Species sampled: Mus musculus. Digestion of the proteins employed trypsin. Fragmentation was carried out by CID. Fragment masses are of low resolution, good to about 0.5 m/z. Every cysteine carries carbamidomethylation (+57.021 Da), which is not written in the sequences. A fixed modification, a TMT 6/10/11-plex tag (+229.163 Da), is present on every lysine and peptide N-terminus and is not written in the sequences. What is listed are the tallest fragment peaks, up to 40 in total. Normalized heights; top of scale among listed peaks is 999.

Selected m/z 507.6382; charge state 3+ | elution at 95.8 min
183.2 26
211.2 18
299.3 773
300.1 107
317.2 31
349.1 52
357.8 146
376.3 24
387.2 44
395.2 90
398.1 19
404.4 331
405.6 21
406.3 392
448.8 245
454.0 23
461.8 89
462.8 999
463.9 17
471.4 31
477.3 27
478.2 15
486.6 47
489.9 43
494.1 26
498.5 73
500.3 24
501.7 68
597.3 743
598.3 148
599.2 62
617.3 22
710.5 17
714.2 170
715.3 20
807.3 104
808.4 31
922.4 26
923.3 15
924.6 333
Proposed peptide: SPGQDPIPIVLR, probability 0.99
Theoretical neutral mass: 1519.8925 Da
Precursor error: +0.2 ppm
Bonds covered: 9 of 11
Protein match: Rho GTPase-activating protein 1 (Arhgap1, Q5FWK3)
Location: 253-264
Organism: Mus musculus
Stretches of unproven order: P2-G3, L11-R12
Ions assigned: y3 at 387.2, y4 at 500.3, y5 at 597.3, y5^2 at 299.3, y6 at 710.5, y7 at 807.3, y7^2 at 404.4, y8 at 922.4, y8^2 at 461.8, b1 at 317.2, b3 at 471.4, b5 at 714.2, b5^2 at 357.8, b6^2 at 406.3, b7 at 924.6, b7^2 at 462.8, b10^2 at 617.3, precursor-18^3 at 501.7, y5 M+1 at 598.3, b5 M+1 at 715.3, y7 M+1 at 808.4, y8 M+1 at 923.3